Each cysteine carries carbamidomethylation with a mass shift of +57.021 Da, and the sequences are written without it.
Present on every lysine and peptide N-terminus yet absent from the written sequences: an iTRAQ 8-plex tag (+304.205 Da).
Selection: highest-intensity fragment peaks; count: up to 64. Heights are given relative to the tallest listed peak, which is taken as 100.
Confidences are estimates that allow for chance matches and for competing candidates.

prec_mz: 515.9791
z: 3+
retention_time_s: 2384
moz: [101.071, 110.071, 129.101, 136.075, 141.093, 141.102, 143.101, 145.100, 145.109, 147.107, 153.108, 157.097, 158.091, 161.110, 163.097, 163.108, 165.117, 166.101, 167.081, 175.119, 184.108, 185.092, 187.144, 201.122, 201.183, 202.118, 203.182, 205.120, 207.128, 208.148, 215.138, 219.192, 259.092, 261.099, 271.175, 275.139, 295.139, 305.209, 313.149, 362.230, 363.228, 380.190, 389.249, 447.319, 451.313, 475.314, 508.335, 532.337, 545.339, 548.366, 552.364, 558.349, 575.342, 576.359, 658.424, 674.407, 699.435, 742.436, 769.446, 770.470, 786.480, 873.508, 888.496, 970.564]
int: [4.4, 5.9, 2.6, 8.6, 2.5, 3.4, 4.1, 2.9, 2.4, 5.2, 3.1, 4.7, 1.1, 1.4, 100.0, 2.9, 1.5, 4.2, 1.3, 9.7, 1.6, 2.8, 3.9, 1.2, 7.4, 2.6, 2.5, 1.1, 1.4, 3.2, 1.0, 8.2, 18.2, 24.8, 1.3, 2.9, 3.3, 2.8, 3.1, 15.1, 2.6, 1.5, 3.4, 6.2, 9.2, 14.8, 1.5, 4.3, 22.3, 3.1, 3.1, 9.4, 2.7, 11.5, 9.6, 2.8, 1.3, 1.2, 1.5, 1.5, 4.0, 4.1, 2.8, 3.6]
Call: GLTPSQIGVTLR
Assignment confidence: high, 99%
Not ruled out: -
Modified residues: only the fixed ones; Formula: C61[13C]7H120N19[15N]O20; Monoisotopic mass: 1544.9193 Da; Backbone bonds with an ion: 9 of 11; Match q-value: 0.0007; Neutral mass: 1544.915 Da; Order taken from the database: G8-V9, T10-L11
Ion assignments:
101.071 → Imm-Q
158.091 → y1-NH3+
175.119 → y1+
271.175 → y2-NH3+
295.139 → int PSQ-H2O
305.209 → tag ion
313.149 → int PSQ
362.230 → b1+
389.249 → y3+
447.319 → a2+
475.314 → b2+
545.339 → y5+
548.366 → a3+
558.349 → b3-H2O+
576.359 → b3+
658.424 → y6+
742.436 → b5-H2O+
769.446 → y7-NH3+
786.480 → y7+
873.508 → y8+
888.496 → b6+
970.564 → y9+

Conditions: Sample: Prorocentrum donghaiense. Sample details: material: cells; medium: K medium in filtered seawater (30 psu); itraq mix: 19, 22, 25 and 28 °C, two biological replicates each. Proteins were proteolysed with trypsin. Note that the data were acquired on Q Exactive with HCD fragmentation.